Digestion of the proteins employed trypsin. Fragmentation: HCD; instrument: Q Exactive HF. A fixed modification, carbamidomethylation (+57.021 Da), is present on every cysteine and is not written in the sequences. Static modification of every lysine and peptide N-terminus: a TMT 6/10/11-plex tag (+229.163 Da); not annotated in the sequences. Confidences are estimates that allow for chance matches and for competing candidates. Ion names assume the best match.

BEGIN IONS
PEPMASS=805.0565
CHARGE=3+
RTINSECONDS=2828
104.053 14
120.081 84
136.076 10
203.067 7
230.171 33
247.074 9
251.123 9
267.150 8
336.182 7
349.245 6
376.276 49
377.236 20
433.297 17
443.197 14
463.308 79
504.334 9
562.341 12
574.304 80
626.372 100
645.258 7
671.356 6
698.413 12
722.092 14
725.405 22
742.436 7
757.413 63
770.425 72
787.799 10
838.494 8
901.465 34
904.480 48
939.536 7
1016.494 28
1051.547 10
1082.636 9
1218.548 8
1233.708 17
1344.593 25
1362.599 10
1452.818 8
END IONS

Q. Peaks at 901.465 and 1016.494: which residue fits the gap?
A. Here the gap is 115.029, a match for aspartate (D) with its residue mass of 115.027.

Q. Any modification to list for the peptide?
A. Nope.

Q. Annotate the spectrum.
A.
* 626.372 = y3
* 120.081 = immonium F
* 574.304 = b3
* 463.308 = y2
* 770.425 = b5
* 757.413 = y4
* 376.276 = y1
* 904.480 = y5
* 901.465 = b6
* 230.171 = cleaved tag
* 1016.494 = b7
* 1344.593 = b11-H2O
* 104.053 = immonium M
* 443.197 = int PVMD
* 1051.547 = y6
* 136.076 = immonium Y
* 1362.599 = b11
* 247.074 = int MD
* 1218.548 = b9
* 742.436 = a5
* 203.067 = int DS
* 645.258 = int PVMDSD
* 671.356 = b4

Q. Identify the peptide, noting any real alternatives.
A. NTEPVMDSDGSFFMYSK - 99%
Probable second peptide in the scan: TKPVTGNLRPEEALQALTIYEGK, charge 4, m/z 804.72; its peaks: y2 433.297, y3 562.341, y4 725.405, y5 838.494, y6 939.536